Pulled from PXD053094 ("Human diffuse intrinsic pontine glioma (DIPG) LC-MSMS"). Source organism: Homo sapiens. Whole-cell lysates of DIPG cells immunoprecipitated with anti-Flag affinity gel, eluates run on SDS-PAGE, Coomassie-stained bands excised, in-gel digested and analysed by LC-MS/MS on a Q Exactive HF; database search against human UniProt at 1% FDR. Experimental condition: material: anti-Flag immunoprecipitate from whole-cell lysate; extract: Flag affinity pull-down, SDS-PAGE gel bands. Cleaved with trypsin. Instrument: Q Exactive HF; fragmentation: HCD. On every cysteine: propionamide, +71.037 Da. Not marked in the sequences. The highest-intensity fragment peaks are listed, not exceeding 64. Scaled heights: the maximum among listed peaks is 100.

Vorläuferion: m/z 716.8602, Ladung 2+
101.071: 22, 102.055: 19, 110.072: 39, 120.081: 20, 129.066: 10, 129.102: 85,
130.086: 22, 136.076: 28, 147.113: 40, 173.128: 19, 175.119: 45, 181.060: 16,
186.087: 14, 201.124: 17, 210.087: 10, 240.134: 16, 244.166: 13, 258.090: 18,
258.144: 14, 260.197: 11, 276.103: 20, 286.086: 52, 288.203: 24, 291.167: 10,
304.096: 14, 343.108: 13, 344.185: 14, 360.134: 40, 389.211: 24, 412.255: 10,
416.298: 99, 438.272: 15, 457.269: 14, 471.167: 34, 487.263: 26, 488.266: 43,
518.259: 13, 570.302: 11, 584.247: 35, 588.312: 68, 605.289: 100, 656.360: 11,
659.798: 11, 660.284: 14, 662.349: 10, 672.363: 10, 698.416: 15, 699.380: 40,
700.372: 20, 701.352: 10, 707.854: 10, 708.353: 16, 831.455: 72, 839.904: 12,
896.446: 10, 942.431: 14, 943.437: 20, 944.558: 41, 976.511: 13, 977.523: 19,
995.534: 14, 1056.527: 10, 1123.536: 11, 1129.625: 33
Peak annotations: 147.113 = y1 | 389.211 = y3 | 518.259 = y4 | 605.289 = y5 | 831.455 = y7 | 944.558 = y8 | 1129.625 = y10 | 304.096 = b2 | 129.102 = y1-H2O | 130.086 = y1-NH3 | 258.144 = y2-NH3 | 700.372 = y6-H2O | 701.352 = y6-NH3 | 286.086 = b2-H2O | 343.108 = b3-H2O | 471.167 = b4-H2O | 584.247 = b5-H2O | 102.055 = a1 | 276.103 = a2 | 707.854 = precursor-H2O 2+ | 708.353 = precursor-NH3 2+ | 360.134 = internal CGQ | 412.255 = internal GQLL | 101.071 = Q immonium
Proposed sequence: ECGQLLISENQK, high, 99%
Mods: only the fixed ones
Formula: C59H101N17O22S
Cleavages seen: 7 of 11
Protein: PHD finger protein 6 (PHF6, Q8IWS0)
Location: 27-38
Species: Homo sapiens
Observed mass: 1431.706 Da
Residues the ladder does not order: E1-C2, G3-Q4, N10-Q11